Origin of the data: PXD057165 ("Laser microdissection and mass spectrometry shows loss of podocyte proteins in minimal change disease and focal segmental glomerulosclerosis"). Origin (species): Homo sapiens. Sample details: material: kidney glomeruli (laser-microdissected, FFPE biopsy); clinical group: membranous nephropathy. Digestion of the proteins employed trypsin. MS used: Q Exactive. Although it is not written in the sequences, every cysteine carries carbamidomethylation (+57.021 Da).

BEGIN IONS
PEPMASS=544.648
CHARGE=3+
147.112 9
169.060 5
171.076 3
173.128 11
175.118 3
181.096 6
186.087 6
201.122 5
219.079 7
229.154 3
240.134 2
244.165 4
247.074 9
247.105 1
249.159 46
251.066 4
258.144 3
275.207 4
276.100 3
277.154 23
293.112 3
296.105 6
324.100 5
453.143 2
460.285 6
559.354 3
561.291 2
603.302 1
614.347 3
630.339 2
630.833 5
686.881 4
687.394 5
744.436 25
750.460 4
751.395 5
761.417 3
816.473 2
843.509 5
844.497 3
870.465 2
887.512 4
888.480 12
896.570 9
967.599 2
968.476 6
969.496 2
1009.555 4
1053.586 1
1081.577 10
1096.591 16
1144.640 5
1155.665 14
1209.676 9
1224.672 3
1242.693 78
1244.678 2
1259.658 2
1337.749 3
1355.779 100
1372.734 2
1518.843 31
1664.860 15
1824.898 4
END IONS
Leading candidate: IYISGMAPRPSLAKK 99%
Molecular formula: C74H126N20O19S
Theoretical neutral mass: 1630.9229 Da
Intensity explained: 58%
Source protein: Vitronectin (VTN, P04004)
Protein positions: 354-368
Taxon: Homo sapiens
Annotated peaks: 147.11 = y1+ | 173.13 = int IS-CO | 201.12 = int IS | 240.13 = int ISG-H2O | 249.16 = a2+ | 258.14 = int ISG | 275.21 = y2+ | 276.10 = int SGM | 277.15 = b2+ | 896.57 = y8+ | 967.60 = y9+ | 1155.67 = y11+ | 1242.69 = y12+ | 1355.78 = y13+ | 1518.84 = y14+